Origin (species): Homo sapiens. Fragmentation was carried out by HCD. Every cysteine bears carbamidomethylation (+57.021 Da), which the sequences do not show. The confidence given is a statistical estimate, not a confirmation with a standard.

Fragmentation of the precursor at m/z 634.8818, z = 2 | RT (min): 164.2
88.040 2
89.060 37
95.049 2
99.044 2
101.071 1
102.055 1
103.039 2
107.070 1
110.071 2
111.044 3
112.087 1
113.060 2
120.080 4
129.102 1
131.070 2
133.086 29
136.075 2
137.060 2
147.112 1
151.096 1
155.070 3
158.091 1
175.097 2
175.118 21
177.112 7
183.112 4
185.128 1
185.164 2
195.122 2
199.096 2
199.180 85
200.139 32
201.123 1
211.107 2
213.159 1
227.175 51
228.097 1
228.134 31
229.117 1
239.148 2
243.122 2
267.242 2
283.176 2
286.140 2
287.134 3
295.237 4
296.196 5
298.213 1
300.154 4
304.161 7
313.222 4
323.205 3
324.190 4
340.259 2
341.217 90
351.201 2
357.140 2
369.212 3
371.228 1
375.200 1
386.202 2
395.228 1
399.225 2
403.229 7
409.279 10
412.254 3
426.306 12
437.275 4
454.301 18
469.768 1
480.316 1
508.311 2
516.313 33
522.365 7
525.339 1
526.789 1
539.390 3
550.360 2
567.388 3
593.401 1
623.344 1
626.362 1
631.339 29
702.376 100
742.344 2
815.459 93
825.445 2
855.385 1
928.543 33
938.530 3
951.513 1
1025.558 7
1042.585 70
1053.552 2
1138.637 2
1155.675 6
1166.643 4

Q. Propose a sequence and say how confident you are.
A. LLNLLADLVER (secure, 99%)

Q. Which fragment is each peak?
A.
mz,ion
88.040,immonium D
102.055,immonium E
112.087,immonium R-NH3
158.091,y(1)-NH3
175.118,y(1)
185.128,int(LA)
185.164,int(LV-CO)
199.180,a(2)
200.139,int(LN-CO)
201.123,int(DL-CO)
213.159,int(LV)
227.175,b(2)
228.134,int(LN)
229.117,int(DL)
287.134,y(2)-NH3
298.213,int(LLA)
300.154,int(LAD)
304.161,y(2)
313.222,a(3)
323.205,b(3)-H2O
324.190,b(3)-NH3
341.217,b(3)
386.202,y(3)-NH3
399.225,y(7)-H2O²⁺
403.229,y(3)
412.254,int(NLLA)
426.306,a(4)
437.275,b(4)-NH3
454.301,b(4)
516.313,y(4)
539.390,a(5)
550.360,b(5)-NH3
567.388,b(5)
626.362,parent-NH3²⁺
631.339,y(5)
702.376,y(6)
815.459,y(7)
928.543,y(8)
1025.558,y(9)-NH3
1042.585,y(9)
1138.637,y(10)-NH3
1155.675,y(10)

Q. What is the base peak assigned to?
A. It is y(6) at m/z 702.376: the last 6 residues (ADLVER), charge 1+.

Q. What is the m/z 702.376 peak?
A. m/z 702.376 is y(6): the last 6 residues (ADLVER), charge 1+.

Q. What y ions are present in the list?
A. y1, y2, y3, y4, y5, y6, y7, y8, y9 and y10.

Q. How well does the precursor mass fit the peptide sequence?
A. Compared with the calculated m/z (634.8823), the error amounts to -0.7 ppm.